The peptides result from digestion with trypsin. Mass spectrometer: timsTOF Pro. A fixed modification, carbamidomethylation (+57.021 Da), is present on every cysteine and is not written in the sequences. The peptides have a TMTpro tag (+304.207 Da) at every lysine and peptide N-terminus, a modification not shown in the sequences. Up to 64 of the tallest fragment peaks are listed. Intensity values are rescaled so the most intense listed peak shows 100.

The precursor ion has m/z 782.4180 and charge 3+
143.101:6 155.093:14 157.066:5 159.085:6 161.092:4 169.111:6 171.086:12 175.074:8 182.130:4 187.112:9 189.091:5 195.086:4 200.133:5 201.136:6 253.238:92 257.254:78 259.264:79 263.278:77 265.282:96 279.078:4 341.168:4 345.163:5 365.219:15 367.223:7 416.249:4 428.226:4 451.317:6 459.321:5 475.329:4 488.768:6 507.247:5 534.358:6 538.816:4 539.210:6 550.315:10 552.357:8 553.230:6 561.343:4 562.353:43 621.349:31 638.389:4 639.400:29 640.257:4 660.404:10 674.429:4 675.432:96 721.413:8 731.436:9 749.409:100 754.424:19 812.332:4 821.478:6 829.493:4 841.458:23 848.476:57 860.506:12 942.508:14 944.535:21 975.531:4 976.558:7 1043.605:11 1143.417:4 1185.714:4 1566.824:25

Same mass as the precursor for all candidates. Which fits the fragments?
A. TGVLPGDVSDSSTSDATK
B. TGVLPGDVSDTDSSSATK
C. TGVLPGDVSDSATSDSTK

TGVLPGDVSDSATSDSTK, option C. b and y ion matches: 6 for A, 6 for B and 10 for C.

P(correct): 99%
Assigned peaks:
y1: 451.317
y2: 552.357
y3: 639.400
y4: 754.424
y5: 841.458
y6: 942.508
b3: 562.353
b4: 675.432
b7: 944.535
b8: 1043.605
a3: 534.358